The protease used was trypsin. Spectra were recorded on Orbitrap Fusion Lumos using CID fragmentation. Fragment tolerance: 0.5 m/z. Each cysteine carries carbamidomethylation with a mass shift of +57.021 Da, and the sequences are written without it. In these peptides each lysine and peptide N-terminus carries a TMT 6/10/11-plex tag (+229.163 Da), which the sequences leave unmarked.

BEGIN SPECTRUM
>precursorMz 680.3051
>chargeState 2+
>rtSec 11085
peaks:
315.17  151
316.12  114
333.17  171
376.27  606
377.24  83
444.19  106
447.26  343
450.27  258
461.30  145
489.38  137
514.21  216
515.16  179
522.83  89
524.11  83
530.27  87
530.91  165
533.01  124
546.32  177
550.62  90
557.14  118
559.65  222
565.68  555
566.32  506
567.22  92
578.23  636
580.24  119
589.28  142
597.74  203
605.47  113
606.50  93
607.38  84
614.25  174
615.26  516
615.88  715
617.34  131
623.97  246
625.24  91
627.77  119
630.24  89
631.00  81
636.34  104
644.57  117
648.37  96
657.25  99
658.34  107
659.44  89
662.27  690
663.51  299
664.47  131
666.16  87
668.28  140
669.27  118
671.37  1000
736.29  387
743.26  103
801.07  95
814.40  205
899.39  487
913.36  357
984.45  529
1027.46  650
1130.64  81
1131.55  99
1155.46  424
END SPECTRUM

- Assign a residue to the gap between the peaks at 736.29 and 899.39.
  The step is 163.10; tyrosine (Y) has residue mass 163.06 and matches it.

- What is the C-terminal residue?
  Tryptophan [W].

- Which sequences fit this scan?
  #1 DDEFYQQW [0.99]

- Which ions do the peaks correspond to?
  {"y2-H2O": 315.17, "y2": 333.17, "y3-NH3": 444.19, "y3": 461.30, "b3": 589.28, "p-H2O++": 671.37, "b4": 736.29, "b5": 899.39, "b6": 1027.46, "b7": 1155.46}

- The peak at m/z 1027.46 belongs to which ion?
  Ion b6 is the peak at m/z 1027.46: the first 6 residues (DDEFYQ), charge 1+.

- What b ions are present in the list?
  b3, b4, b5, b6 and b7.

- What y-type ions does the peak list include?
  y2 and y3.

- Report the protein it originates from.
  Alpha-ketoglutarate-dependent dioxygenase FTO (Fto, Q2A121), residues 35 to 42 (not unique: other genes encoding it, 1).